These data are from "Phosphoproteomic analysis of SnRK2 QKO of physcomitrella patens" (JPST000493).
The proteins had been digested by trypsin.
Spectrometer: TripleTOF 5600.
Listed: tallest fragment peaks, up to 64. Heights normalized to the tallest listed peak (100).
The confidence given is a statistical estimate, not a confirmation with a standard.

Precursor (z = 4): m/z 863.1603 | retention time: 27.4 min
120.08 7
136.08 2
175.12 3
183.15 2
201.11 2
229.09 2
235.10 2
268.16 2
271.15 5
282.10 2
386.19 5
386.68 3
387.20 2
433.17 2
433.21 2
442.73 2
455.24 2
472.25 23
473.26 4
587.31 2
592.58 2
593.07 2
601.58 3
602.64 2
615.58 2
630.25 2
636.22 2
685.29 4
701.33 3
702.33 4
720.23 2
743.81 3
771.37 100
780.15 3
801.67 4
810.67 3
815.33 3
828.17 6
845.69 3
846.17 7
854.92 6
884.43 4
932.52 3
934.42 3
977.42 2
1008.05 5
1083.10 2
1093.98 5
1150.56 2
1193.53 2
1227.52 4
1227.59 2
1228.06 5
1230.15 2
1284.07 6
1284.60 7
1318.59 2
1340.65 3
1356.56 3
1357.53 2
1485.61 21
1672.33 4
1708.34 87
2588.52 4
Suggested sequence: SEDFNTLRDDYEPGNLGFDPLGLLPSDPAER (possible, 60%); another sequence or form (possible, 40%)
Observed mass: 3448.612 Da
Assignments: Imm-F 120.08, Imm-Y 136.08, y1 175.12, y7++ 386.19, int. LGFD 433.21, y8++ 442.73, y4 472.25, y7 771.37, y8 884.43, b11 1356.56, b12 1485.61